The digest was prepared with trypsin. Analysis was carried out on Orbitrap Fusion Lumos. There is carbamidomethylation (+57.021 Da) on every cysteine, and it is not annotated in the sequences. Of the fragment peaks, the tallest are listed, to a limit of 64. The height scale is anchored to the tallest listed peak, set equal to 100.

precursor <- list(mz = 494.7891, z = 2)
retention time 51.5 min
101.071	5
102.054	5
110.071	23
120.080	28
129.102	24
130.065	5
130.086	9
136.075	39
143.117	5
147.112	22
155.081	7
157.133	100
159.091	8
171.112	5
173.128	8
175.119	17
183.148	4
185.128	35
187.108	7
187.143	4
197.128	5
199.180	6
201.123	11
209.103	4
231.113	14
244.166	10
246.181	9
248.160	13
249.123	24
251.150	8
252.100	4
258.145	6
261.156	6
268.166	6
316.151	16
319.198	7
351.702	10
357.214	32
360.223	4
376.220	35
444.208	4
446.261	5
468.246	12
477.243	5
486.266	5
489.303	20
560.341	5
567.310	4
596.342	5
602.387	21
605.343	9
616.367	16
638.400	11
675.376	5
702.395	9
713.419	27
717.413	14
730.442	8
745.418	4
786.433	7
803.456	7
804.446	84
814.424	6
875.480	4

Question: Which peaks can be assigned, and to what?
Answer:
y1-H2O+	129.102
y1-NH3+	130.086
internal-IG-CO	143.117
y1+	147.112
a2+	157.133
internal-IG	171.112
internal-LS-CO	173.128
b2+	185.128
internal-LS	201.123
a3+	244.166
y2+	248.160
internal-LSD	316.151
y3+	319.198
y4+	376.220
y5+	489.303
y6+	602.387
y7+	717.413
y8-H2O+	786.433
y8+	804.446

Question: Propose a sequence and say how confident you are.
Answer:
1. ALSDLIGATK: confident, 99%